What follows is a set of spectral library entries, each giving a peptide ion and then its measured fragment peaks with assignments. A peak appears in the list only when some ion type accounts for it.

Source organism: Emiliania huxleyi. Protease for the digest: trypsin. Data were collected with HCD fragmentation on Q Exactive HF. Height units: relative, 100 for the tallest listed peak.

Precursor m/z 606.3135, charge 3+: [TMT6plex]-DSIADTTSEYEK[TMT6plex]
{102.055, 9} <Imm-E>
{136.076, 59} <Imm-Y>
{171.077, 18} <internal-TS-H2O>
{187.072, 9} <internal-AD>
{189.087, 13} <internal-TS>
{199.072, 18} <internal-DT-H2O>
{217.082, 14} <internal-DT>
{230.170, 100} <intact tag>
{345.197, 12} <b1>
{376.276, 89} <y1>
{404.235, 5} <a2>
{432.229, 28} <b2>
{487.308, 15} <y2-H2O>
{505.319, 50} <y2>
{517.319, 13} <a3>
{527.303, 5} <b3-H2O>
{545.314, 48} <b3>
{616.351, 40} <b4>
{668.382, 29} <y3>
{731.377, 40} <b5>
{814.414, 9} <b6-H2O>
{832.424, 4} <b6>
{884.456, 4} <y5>
Match probability: 99%

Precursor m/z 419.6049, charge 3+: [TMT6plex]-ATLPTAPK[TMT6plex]
{230.170, 100} <intact tag>
{237.168, 41} <y2²⁺>
{273.212, 11} <a1>
{301.207, 20} <b1>
{359.250, 3} <y1-NH3>
{374.260, 7} <a2>
{376.276, 84} <y1>
{384.245, 9} <b2-H2O>
{402.255, 50} <b2>
{473.329, 55} <y2>
{487.344, 13} <a3>
{497.329, 9} <b3-H2O>
{515.339, 50} <b3>
{695.430, 7} <b5-H2O>
{713.439, 2} <b5>
Match probability: 98%

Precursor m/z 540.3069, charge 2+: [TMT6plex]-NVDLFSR
{112.087, 8} <Imm-R-NH3>
{120.081, 53} <Imm-F>
{157.109, 3} <y1-H2O>
{158.093, 26} <y1-NH3>
{175.119, 61} <y1>
{230.170, 100} <intact tag>
{235.108, 3} <internal-FS>
{245.125, 14} <y2-NH3>
{262.151, 7} <y2>
{316.219, 5} <a1>
{344.213, 26} <b1>
{392.193, 4} <y3-NH3>
{409.219, 4} <y3>
{415.287, 8} <a2>
{443.282, 11} <b2>
{522.304, 39} <y4>
{531.301, 3} <prec-H2O²⁺>
{558.309, 65} <b3>
{637.331, 3} <y5>
{671.393, 25} <b4>
Match probability: 99%

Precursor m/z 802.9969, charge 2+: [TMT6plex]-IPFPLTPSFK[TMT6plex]
{120.081, 14} <Imm-F>
{230.171, 100} <intact tag>
{294.181, 3} <internal-PLT-H2O>
{312.192, 2} <internal-PLT>
{315.260, 21} <a1>
{343.255, 17} <b1>
{376.276, 17} <y1>
{523.345, 4} <y2>
{587.377, 1} <b3>
{610.377, 2} <y3>
{707.430, 10} <y4>
{808.475, 2} <y5>
{1018.615, 3} <y7>
Match probability: 99%

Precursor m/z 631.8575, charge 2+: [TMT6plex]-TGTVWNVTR
{112.087, 9} <Imm-R-NH3>
{157.109, 5} <y1-H2O>
{158.093, 31} <y1-NH3>
{159.092, 52} <Imm-W>
{175.119, 92} <y1>
{201.124, 8} <internal-TV>
{214.119, 7} <internal-NV>
{230.170, 100} <intact tag>
{259.140, 20} <y2-NH3>
{276.167, 8} <y2>
{301.130, 20} <internal-WN>
{303.223, 17} <a1>
{331.218, 18} <b1>
{375.235, 8} <y3>
{387.721, 4} <y6²⁺>
{388.239, 11} <b2>
{400.198, 9} <internal-VWN>
{461.292, 10} <a3>
{471.277, 13} <b3-H2O>
{472.252, 7} <y4-NH3>
{489.288, 45} <b3>
{560.361, 19} <a4>
{570.345, 12} <b4-H2O>
{588.356, 72} <b4>
{622.851, 3} <prec-H2O²⁺>
{675.357, 8} <y5>
{746.440, 3} <a5>
{774.435, 18} <b5>
{860.484, 3} <a6>
{888.478, 34} <b6>
{932.496, 18} <y8>
{987.545, 6} <b7>
Match probability: 99%

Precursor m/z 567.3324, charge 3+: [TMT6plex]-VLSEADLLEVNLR
{102.056, 26} <Imm-E>
{158.093, 20} <y1-NH3>
{175.119, 97} <y1>
{183.113, 25} <internal-LS-H2O>
{187.072, 13} <internal-AD>
{200.140, 15} <internal-NL-CO>
{201.124, 32} <internal-LS>
{214.119, 12} <internal-VN>
{215.139, 22} <internal-LE-CO>
{228.135, 9} <internal-NL>
{229.119, 10} <internal-DL>
{230.171, 100} <intact tag>
{243.134, 29} <internal-LE>
{271.177, 13} <y2-NH3>
{288.203, 13} <y2>
{301.244, 30} <a1>
{325.151, 16} <internal-EVN-H2O>
{329.239, 73} <b1>
{343.161, 10} <internal-EVN>
{385.220, 15} <y3-NH3>
{402.246, 23} <y3>
{442.323, 55} <b2>
{501.315, 76} <y4>
{511.345, 23} <b3-H2O>
{529.355, 25} <b3>
{612.347, 14} <y5-H2O>
{630.358, 82} <y5>
{630.401, 9} <a4>
{640.388, 9} <b4-H2O>
{658.398, 77} <b4>
{729.435, 17} <b5>
{743.442, 26} <y6>
{844.462, 79} <b6>
{957.546, 10} <b7>
Match probability: 99%